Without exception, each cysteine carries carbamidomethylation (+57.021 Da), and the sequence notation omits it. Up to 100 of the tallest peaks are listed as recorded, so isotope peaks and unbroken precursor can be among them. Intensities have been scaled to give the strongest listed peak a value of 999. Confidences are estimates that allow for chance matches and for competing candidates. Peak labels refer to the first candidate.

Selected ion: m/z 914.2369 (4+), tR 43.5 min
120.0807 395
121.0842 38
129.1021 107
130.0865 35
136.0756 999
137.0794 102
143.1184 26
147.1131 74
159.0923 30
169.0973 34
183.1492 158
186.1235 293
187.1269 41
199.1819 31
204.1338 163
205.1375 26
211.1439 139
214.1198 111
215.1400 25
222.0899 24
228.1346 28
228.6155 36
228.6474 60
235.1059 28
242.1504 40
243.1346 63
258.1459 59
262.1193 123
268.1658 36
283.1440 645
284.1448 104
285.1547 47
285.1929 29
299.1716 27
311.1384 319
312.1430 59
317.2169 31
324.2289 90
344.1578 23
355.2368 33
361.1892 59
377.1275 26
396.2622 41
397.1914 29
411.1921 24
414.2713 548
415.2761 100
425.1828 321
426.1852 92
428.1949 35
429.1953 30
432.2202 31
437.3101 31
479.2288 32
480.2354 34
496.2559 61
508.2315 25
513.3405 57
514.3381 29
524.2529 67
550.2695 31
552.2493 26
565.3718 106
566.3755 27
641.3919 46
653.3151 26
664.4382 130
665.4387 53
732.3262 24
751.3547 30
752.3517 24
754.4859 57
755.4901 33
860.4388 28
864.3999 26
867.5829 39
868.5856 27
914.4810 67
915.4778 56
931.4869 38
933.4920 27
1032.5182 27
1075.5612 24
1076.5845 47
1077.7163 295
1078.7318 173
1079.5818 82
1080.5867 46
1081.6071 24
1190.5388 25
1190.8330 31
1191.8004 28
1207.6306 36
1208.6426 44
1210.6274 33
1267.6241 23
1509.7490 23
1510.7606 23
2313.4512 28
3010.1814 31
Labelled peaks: y1 (147.1131), y2 (204.1338), y3 (317.2169), y4 (414.2713), y5 (513.3405), y6 (641.3919), y7 (754.4859), y8 (867.5829), y10 (1077.7163), b2 (311.1384), b3 (425.1828), b4 (524.2529), y1-H2O (129.1021), y1-NH3 (130.0865), y2-H2O (186.1235), y4-H2O (396.2622), a2 (283.1440), a3 (397.1914), a4 (496.2559), int(IP-CO) (183.1492), int(IP) (211.1439), int(NV) (214.1198), int(IE-CO) (215.1400), int(QV) (228.1346), int(LQ) (242.1504), int(IE) (243.1346), int(FN) (262.1193), int(PLG) (268.1658), int(NVA) (285.1547), int(VAGA) (299.1716), int(LIP) (324.2289), int(ILQ) (355.2368), int(FNV) (361.1892), int(AIED) (429.1953), int(LIPI) (437.3101), int(PIILQ) (565.3718), int(PIILQV) (664.4382), F immonium (120.0807), Y immonium (136.0756), F immonium+i (121.0842), Y immonium+i (137.0794), y2-H2O+i (187.1269), y2+i (205.1375), a2+i (284.1448), b2+i (312.1430), y4+i (415.2761), b3+i (426.1852), int(PIILQ)+i (566.3755), int(PIILQV)+i (665.4387), y7+i (755.4901), y8+i (868.5856)
Possible sequences: {"YFNVAGAIEDGHIGEAHTTETHLIPIILQVPLGK": "90%"}
PTMs: none
Monoisotopic mass: 3652.9253 Da
Explained intensity: 79%
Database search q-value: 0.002

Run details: Digestion of the proteins employed trypsin. Precursors were fragmented using HCD; instrument: Q Exactive HF.